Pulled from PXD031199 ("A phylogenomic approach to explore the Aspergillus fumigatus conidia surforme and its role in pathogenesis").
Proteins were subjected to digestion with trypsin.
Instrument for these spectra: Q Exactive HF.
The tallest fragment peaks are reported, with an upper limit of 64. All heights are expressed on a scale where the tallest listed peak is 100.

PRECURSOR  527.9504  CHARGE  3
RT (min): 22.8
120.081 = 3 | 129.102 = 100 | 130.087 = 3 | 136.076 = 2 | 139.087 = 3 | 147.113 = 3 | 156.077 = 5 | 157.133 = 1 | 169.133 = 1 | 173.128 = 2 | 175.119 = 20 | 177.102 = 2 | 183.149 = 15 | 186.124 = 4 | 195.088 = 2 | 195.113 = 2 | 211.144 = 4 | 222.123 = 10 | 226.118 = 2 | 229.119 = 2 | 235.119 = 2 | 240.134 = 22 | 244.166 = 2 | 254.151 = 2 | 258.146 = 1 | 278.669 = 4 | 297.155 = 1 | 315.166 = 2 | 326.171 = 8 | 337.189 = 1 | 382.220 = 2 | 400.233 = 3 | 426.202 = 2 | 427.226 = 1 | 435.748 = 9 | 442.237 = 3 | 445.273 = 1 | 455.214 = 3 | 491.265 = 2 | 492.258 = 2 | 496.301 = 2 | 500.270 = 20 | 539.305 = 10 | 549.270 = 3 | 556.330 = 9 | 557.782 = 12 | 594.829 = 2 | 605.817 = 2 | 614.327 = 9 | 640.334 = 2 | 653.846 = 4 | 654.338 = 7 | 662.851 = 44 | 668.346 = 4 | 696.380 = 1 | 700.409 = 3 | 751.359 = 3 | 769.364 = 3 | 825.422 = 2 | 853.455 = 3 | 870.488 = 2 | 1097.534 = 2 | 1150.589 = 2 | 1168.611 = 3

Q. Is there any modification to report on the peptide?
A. No, there is none to report.

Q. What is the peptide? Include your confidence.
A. EKPLDEGKEPQRR 99%

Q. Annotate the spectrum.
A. 175.119: y_1 | 556.330: y_4 | 278.669: y_4++ | 870.488: y_7 | 435.748: y_7++ | 500.270: y_8++ | 557.782: y_9++ | 614.327: y_10++ | 662.851: y_11++ | 442.237: y_11+++ | 258.146: b_2 | 769.364: b_7 | 539.305: y_4-NH3 | 668.346: y_5-NH3 | 853.455: y_7-NH3 | 491.265: y_8-H2O++ | 1097.534: y_9-NH3 | 549.270: y_9-NH3++ | 605.817: y_10-NH3++ | 653.846: y_11-H2O++ | 654.338: y_11-NH3++ | 240.134: b_2-H2O | 337.189: b_3-H2O | 751.359: b_7-H2O | 183.149: internal-PL-CO | 186.124: internal-GK | 211.144: internal-PL | 226.118: internal-PQ | 229.119: internal-LD | 297.155: internal-EGK-H2O | 315.166: internal-EGK | 326.171: internal-PLD | 382.220: internal-PQR | 455.214: internal-PLDE